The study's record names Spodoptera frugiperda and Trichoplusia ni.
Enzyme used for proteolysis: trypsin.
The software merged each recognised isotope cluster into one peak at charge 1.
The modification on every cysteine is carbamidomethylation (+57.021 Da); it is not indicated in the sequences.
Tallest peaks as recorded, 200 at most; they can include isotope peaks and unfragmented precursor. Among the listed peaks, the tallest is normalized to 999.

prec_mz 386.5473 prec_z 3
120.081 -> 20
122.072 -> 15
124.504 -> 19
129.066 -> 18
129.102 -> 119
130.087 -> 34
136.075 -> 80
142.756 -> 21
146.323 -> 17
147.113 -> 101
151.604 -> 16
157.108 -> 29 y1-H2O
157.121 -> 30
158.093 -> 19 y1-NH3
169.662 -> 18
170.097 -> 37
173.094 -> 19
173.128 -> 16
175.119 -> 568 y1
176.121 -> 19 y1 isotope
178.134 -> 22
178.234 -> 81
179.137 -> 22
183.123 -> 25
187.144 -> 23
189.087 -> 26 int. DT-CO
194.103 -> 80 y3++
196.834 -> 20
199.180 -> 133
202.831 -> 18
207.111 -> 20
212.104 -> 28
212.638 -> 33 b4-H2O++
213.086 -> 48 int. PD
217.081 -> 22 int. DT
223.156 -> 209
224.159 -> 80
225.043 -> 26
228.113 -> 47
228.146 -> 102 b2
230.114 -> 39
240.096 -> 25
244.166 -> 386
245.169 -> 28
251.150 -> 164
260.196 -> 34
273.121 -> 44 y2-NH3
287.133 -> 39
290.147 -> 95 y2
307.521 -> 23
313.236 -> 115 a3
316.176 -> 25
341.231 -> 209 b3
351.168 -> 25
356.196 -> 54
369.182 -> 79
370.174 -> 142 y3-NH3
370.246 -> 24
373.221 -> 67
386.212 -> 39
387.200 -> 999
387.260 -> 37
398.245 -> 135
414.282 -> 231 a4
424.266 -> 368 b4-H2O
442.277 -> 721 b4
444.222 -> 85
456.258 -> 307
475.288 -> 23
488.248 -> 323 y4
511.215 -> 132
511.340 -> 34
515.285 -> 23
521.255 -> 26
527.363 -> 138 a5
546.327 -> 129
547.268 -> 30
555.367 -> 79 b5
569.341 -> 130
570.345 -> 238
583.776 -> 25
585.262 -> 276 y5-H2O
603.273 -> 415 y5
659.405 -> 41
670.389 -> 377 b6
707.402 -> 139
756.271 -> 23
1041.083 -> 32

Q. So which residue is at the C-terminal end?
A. R (arginine).

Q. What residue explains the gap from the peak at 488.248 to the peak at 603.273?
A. With a residue mass of 115.027, aspartate (D) matches the gap of 115.025.

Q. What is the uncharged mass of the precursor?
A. 1156.620 Da, found by subtracting 1.00728 from the m/z and multiplying the difference by 3.

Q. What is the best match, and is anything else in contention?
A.
1) RAITIDTPDR, 0.99

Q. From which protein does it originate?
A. Cap-specific mRNA (nucleoside-2'-O-)-methyltransferase 1 (LOC113498702, A0A7E5W1W8, Trichoplusia ni), residues 818 to 827.

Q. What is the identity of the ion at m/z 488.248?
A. The identity of the m/z 488.248 peak is y4: the last 4 residues (TPDR), charge 1+.

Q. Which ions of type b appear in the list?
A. b2, b3, b4, b5 and b6.